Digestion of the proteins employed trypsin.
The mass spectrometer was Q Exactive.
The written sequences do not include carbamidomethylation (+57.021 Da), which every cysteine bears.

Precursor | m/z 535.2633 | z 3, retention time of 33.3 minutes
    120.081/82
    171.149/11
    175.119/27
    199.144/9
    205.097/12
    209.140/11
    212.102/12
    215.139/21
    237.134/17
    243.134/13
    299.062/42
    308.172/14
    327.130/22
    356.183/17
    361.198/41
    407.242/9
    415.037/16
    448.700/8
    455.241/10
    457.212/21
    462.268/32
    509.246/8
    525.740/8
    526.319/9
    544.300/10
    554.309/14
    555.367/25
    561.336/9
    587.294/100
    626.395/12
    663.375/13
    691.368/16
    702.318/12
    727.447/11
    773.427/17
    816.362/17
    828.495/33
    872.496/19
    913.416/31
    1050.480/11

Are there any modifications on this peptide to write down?
No, there is none to report.

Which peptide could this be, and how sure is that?
  FGLHVHPNDPEWR [99%]

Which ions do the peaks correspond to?
120.081: immonium F
175.119: y1
205.097: b2
209.140: int(HV-CO)
212.102: int(PN)
237.134: int(HV)
308.172: int(GLH)
327.130: int(PND)
361.198: y2
407.242: int(GLHV)
448.700: y7-NH3^2
455.241: b4
457.212: y7^2
509.246: b9^2
525.740: y8^2
554.309: b5
587.294: y4
663.375: a6
691.368: b6
702.318: y5
816.362: y6
913.416: y7
1050.480: y8

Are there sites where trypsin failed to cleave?
No.